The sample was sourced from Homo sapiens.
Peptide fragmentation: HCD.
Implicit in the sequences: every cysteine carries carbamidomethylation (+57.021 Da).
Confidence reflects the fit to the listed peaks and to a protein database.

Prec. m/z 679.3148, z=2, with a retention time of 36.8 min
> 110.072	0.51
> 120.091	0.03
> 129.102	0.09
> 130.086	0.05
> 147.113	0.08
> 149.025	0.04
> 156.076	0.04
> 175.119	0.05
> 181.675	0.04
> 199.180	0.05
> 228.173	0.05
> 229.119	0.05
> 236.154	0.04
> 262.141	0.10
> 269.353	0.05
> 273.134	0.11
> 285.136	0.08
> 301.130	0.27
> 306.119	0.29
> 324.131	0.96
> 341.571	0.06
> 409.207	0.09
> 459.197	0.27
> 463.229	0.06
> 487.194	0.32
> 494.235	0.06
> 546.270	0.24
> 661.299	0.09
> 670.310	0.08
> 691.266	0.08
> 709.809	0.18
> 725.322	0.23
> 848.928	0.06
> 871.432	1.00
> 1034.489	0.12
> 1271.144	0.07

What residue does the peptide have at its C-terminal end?
Lysine, i.e. K.

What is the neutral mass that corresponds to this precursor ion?
1356.615 Da, obtained as 2 × (m/z − 1.00728).

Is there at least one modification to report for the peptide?
No, none to report.

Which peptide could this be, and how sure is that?
GEHYPLDHFDK - confident

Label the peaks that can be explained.
871.432 = y7 | 324.131 = b3 | 110.072 = immonium H | 487.194 = b4 | 306.119 = b3-H2O | 301.130 = int HY | 459.197 = a4 | 546.270 = y4 | 725.322 = int PLDHFD | 1034.489 = y8 | 273.134 = int HY-CO | 262.141 = y2 | 409.207 = y3 | 129.102 = y1-H2O | 661.299 = y5 | 285.136 = int HF | 147.113 = y1 | 670.310 = precursor-H2O(2+) | 463.229 = int PLDH | 130.086 = y1-NH3 | 229.119 = int LD

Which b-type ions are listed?
b3 and b4.